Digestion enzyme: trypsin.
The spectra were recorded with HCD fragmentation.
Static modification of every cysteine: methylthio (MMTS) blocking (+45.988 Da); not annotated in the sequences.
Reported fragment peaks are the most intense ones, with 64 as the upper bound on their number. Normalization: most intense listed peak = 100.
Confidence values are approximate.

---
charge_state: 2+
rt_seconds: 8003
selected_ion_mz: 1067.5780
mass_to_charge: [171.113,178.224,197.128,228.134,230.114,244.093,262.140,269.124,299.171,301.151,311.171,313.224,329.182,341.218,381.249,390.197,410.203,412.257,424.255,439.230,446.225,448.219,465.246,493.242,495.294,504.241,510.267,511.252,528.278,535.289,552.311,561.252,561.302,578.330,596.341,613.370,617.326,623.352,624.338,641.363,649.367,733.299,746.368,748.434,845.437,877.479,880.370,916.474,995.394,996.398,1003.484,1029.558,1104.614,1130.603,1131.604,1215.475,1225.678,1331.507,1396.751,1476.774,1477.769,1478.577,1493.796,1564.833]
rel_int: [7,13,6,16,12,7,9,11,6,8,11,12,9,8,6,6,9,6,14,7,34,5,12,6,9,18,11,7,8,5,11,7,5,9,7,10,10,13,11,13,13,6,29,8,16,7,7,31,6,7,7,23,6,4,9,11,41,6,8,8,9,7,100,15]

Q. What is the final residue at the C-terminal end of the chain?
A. Lysine, i.e. K.

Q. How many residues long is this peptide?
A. Number of residues: 21.

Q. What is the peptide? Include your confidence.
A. LGGLTQAPGNPVLAVQ(deam)INQDK [secure, 99%]

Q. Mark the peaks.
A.
mz,ion
1493.796,y14
1225.678,y11
916.474,y8
746.368,y6
1029.558,y9
504.241,y4
228.134,b3
845.437,y7
1564.833,y15
424.255,b5-H2O
623.352,b7-H2O
641.363,b7
465.246,internal-PGNPV
313.224,a4
230.114,internal-TQ
624.338,b7-NH3
311.171,internal-NPV
269.124,internal-PGN
552.311,b6-H2O
613.370,a7
617.326,y5
262.140,y2
578.330,internal-PGNPVL
329.182,internal-GGLT
1477.769,y14-NH3 isotope
301.151,internal-TQA
341.218,b4
1396.751,y13
1476.774,y14-NH3
171.113,b2
244.093,internal-QD
390.197,y3
381.249,internal-PVLA
197.128,internal-PV

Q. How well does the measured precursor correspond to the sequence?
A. The mass error is -0.7 ppm, as the calculated m/z is 1067.5788.

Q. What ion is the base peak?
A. The ion y14 gives the peak at m/z 1493.796; it corresponds to the last 14 residues (PGNPVLAVQINQDK), charge 1+.

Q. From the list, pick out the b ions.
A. b2, b3, b4 and b7.